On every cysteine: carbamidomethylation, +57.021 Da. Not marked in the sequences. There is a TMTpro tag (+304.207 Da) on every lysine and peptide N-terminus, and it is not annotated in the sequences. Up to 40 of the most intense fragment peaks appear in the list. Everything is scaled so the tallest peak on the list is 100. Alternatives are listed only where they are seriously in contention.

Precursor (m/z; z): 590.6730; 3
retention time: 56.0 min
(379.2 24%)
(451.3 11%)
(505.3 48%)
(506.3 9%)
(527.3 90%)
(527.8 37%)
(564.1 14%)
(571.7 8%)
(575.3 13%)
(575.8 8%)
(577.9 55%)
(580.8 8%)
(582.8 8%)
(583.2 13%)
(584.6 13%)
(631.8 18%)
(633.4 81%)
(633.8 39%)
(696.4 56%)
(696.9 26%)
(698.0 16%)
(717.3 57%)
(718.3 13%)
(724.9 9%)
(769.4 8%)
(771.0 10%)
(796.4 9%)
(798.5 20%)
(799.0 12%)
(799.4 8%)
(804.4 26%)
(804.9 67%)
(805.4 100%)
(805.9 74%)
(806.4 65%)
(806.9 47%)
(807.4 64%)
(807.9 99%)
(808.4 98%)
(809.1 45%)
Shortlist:
- AEPDKIEGFR: firm, 99%
Molecular formula: C67[13C]14H130N16[15N]4O23; Theoretical neutral mass: 1768.9969 Da; Explained intensity: 31%; Neutral mass: 1768.997 Da
Identified fragments: 527.3 = y6++ | 633.4 = y8++ | 717.3 = b4 | 696.4 = b7++ | 505.3 = b2 | 379.2 = y3 | 798.5 = b9++ | 631.8 = b6++ | 575.3 = b5++ | 718.3 = b4 iso1 | 506.3 = b2 iso1 | 724.9 = b8++

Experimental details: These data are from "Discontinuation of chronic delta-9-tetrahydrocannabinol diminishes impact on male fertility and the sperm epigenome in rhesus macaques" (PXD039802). The origin of the sample is Macaca mulatta. The sample: run type: fraction series; material: seminal fluid; mixed conditions: pre-THC, moderate THC, heavy THC and post-discontinuation samples plus pooled reference. Protein cleavage by trypsin. The instrument was Orbitrap Fusion. Expect fragment mass errors of up to 0.5 m/z.